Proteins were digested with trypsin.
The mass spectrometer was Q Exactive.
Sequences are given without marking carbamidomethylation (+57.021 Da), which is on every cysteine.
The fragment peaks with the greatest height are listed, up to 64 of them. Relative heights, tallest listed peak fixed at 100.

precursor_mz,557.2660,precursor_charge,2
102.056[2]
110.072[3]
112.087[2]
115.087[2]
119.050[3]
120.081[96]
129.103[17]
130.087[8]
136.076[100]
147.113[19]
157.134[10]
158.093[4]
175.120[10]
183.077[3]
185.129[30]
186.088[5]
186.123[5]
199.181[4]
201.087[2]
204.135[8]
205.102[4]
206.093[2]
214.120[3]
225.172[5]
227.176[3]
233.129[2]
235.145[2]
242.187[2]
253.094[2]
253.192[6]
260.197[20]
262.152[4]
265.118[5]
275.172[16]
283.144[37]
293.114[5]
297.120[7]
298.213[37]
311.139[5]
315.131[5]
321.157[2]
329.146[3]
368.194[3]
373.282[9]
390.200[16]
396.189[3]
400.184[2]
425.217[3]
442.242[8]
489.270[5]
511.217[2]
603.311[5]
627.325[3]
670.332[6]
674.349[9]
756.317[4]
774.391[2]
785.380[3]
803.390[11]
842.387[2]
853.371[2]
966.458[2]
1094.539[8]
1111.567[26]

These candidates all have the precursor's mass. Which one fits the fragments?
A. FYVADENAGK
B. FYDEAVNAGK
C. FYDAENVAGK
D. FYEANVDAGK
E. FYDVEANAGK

D

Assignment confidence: secure
Assigned peaks: Y immonium = 136.076, F immonium = 120.081, a2 = 283.144, y1 = 147.113, y1-H2O = 129.103, y3 = 275.172, y4 = 390.200, y8 = 803.390, y7 = 674.349, y2 = 204.135, y1-NH3 = 130.087, internal EAN-H2O = 297.120, internal EAN = 315.131, internal YE-CO = 265.118, y2-H2O = 186.123, b2 = 311.139, internal YE = 293.114, y5 = 489.270, internal AN = 186.088, y6 = 603.311, internal AN-CO = 158.093, internal NVD = 329.146, y8-H2O = 785.380, internal NV = 214.120, internal EA-H2O = 183.077, y9 = 966.458, b4 = 511.217, internal EA = 201.087, internal ANVD = 400.184, E immonium = 102.056
Probable co-eluting peptide: RIGDNAFYR (2+), giving y1 = 175.120, b4 = 442.242, b6 = 627.325, y5 = 670.332, b7 = 774.391, y7 = 842.387